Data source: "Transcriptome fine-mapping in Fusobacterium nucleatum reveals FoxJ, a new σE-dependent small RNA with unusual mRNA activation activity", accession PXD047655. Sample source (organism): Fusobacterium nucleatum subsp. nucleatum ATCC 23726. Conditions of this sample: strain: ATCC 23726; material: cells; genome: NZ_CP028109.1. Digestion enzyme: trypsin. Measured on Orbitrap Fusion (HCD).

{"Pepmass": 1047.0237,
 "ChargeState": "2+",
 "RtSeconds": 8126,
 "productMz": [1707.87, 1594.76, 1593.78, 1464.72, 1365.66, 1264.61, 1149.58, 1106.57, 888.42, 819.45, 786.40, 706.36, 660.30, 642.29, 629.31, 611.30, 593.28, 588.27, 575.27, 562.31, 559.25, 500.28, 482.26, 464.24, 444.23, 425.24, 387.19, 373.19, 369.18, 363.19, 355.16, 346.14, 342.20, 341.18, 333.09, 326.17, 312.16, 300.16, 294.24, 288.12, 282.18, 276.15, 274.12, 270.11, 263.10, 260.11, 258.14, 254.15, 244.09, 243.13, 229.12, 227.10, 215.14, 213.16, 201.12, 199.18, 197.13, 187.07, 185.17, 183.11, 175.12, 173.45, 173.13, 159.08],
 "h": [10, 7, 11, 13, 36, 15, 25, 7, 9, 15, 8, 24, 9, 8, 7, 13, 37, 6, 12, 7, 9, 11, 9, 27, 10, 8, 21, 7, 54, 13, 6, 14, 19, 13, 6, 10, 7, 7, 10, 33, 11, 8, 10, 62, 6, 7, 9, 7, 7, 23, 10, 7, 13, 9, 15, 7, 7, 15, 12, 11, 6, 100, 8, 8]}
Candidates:
  DATVLEVTDGC(+57.02)LLIETSEK, 0.99
Modifications: carbamidomethylation on C11; Calculated monoisotopic mass: 2092.0246 Da; Precursor mass error: +4.0 ppm; Share of listed intensity explained: 65%; From protein: Uncharacterized protein (HMPREF0397_0641, D5RBQ6); Position in protein: 24-42; Neutral mass: 2092.033 Da
Marked peaks: 159.08 a2 | 173.13 internal TV-28 | 183.11 internal TV-18 | 185.17 internal VL-28 | 187.07 b2 | 201.12 internal TV | 213.16 internal VL | 215.14 internal LE-28 | 229.12 internal EV | 243.13 internal LE | 258.14 y2-18 | 270.11 b3-18 | 274.12 internal C(+57.02)L | 276.15 y2 | 288.12 b3 | 333.09 internal DGC(+57.02) | 342.20 internal VLE | 363.19 y3 | 369.18 b4-18 | 387.19 b4 | 444.23 internal GC(+57.02)LL | 464.24 y4 | 482.26 b5-18 | 500.28 b5 | 575.27 y5-18 | 593.28 y5 | 611.30 b6-18 | 629.31 b6 | 706.36 y6 | 819.45 y7 | 1149.58 y10 | 1264.61 y11 | 1365.66 y12 | 1464.72 y13 | 1593.78 y14